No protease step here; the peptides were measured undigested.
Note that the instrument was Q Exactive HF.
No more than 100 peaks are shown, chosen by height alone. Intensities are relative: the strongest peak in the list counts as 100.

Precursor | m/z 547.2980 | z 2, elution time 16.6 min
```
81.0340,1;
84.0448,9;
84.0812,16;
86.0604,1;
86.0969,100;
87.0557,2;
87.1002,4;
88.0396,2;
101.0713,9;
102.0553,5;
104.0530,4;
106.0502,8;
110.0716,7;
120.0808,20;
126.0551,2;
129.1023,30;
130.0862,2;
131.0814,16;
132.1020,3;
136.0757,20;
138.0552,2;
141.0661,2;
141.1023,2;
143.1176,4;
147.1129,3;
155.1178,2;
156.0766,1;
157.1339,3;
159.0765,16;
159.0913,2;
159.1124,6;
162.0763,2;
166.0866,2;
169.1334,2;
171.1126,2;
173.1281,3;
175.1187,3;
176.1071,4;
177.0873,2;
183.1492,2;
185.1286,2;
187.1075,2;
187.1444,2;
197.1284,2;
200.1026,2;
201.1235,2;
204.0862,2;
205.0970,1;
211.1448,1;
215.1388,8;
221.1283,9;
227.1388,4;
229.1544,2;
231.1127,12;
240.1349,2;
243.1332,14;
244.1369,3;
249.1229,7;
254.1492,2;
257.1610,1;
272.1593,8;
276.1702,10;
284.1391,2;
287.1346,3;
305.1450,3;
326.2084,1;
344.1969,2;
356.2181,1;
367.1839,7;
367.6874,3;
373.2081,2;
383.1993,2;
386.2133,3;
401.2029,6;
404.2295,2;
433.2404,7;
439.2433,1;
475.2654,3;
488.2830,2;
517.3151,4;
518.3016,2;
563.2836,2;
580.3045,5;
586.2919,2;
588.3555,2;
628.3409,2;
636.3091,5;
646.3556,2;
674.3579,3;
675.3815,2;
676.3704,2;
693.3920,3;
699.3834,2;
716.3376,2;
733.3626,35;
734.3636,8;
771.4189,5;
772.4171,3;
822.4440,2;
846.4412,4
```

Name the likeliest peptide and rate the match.
SALEIFKQAS
Reliability: 99%

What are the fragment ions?
84.04 immonium E-H2O; 84.08 immonium K-NH3; 86.10 immonium L/I; 87.10 immonium L/I 13C; 88.04 y1-H2O; 101.07 immonium Q; 102.06 immonium E; 106.05 y1; 120.08 immonium F; 131.08 a2; 141.07 b2-H2O; 159.08 b2; 177.09 y2; 254.15 b3-H2O; 272.16 b3; 287.13 y3-H2O; 305.15 y3; 356.22 internal LEI; 373.21 a4; 401.20 b4; 404.23 internal FKQ; 433.24 y4; 475.27 internal FKQA; 517.32 internal IFKQ; 563.28 y5-NH3; 580.30 y5; 675.38 y6-H2O; 676.37 y6-NH3; 693.39 y6; 822.44 y7

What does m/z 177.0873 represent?
The peak at m/z 177.0873 comes from y2, that is, the last 2 residues (AS), charge 1+.

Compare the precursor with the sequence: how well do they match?
The m/z calculates to 547.2980, so the error is -0.1 ppm.

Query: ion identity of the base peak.
m/z 86.0969 is identified as immonium L/I, representing the immonium ion of leucine or isoleucine.